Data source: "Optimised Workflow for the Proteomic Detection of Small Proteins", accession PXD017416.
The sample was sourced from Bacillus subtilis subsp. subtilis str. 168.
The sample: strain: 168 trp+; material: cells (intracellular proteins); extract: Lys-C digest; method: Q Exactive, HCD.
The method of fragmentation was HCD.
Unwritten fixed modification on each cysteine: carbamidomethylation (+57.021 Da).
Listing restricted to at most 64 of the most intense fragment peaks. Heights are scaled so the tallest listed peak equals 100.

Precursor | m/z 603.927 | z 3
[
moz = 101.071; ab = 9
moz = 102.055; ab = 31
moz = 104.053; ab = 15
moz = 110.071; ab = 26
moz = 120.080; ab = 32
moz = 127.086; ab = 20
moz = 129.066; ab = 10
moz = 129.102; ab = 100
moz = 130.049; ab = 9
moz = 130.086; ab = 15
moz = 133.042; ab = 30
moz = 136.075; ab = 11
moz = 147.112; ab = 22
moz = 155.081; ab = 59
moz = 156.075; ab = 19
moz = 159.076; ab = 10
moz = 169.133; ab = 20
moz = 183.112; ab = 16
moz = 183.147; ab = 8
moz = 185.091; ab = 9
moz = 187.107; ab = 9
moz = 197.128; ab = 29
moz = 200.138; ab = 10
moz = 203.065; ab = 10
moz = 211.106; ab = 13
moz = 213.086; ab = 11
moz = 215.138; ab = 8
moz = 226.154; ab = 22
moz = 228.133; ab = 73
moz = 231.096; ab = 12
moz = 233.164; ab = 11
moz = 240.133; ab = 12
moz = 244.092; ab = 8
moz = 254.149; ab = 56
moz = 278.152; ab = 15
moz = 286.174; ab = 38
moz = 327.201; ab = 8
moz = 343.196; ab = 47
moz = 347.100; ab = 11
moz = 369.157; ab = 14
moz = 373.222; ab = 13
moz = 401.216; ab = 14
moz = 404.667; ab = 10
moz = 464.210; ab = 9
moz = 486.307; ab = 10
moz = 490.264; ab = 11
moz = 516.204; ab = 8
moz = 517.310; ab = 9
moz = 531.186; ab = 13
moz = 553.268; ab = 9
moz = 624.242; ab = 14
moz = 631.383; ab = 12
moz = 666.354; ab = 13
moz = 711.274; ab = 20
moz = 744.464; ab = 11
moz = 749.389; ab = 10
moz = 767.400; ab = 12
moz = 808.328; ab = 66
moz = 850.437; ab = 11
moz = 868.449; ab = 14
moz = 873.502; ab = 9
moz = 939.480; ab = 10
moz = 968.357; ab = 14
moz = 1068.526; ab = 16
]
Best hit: LNVPGMTECPSCGEMK, probability 99%
Mods: only the fixed ones
Backbone bonds with an ion: 9 of 15
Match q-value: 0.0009
Source protein: Large ribosomal subunit protein bL32 (rpmF, O34687)
Position in protein: 22-37
Protein's organism: Bacillus subtilis
Observed mass: 1808.759 Da
Fragment matches:
y1	147.11
y2	278.15
y4	464.21
y5	624.24
y6	711.27
y7	808.33
y7^2	404.67
y8	968.36
b2	228.13
b3	327.20
y1-18	129.10
y1-17	130.09
b2-17	211.11
a2	200.14
internal-VPG	254.15
internal-CGE	347.10
internal-PSCGE	531.19
imm(E)	102.06
imm(M)	104.05
imm(C(cam))	133.04